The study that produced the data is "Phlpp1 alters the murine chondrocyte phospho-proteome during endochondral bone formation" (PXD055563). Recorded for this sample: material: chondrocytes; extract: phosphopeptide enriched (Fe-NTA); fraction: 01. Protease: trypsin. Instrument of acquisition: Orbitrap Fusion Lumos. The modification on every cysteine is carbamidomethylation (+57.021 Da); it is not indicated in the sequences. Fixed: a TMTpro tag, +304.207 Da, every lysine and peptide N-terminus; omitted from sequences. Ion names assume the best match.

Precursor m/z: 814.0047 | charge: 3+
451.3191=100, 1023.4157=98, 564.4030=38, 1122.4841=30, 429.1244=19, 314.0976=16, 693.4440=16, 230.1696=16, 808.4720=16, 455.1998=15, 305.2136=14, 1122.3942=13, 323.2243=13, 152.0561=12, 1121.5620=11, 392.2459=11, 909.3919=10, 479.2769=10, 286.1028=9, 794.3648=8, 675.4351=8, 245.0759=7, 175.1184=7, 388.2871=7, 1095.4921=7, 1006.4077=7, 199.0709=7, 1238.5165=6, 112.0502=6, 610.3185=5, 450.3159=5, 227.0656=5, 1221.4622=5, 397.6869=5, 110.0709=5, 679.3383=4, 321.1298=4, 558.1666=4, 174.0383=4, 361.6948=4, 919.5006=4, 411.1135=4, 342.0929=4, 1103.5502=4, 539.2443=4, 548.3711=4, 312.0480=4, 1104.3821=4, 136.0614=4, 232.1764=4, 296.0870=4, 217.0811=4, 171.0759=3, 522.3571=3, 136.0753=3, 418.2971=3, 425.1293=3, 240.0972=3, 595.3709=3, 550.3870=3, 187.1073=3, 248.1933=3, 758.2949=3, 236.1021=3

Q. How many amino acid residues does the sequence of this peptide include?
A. 15 residues long.

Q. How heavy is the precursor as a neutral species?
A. By the relation M = (m/z − 1.00728) × 3, M is 2438.992 Da.

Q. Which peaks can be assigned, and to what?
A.
451.3191: y1+ +K
564.4030: y2+ +L
693.4440: y3+ +E
808.4720: y4+ +D
392.2459: b1+ +S
479.2769: b2+ +S
610.3185: b3+ +M
1122.3942: b7+
1221.4622: b8+ +V
675.4351: y3-H2O+
919.5006: y5-H2O+
1121.5620: y7-H3PO4+
679.3383: b4-H3PO4+
794.3648: b5-H3PO4+
909.3919: b6-H3PO4+
1104.3821: b7-H2O+
1238.5165: b9-H3PO4+
217.0811: internal ED-CO
227.0656: internal ED-H2O
245.0759: internal ED
305.2136: tag ion

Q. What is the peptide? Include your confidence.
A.
- SSMS(ph)DDDVDS(ph)EDELK	99%

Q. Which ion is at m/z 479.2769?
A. At m/z 479.2769: b2+, corresponding to the first 2 residues (SS), charge 1+.

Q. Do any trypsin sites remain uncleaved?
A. None present.

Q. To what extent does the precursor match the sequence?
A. Calculated m/z 814.0051 implies an error of -0.5 ppm.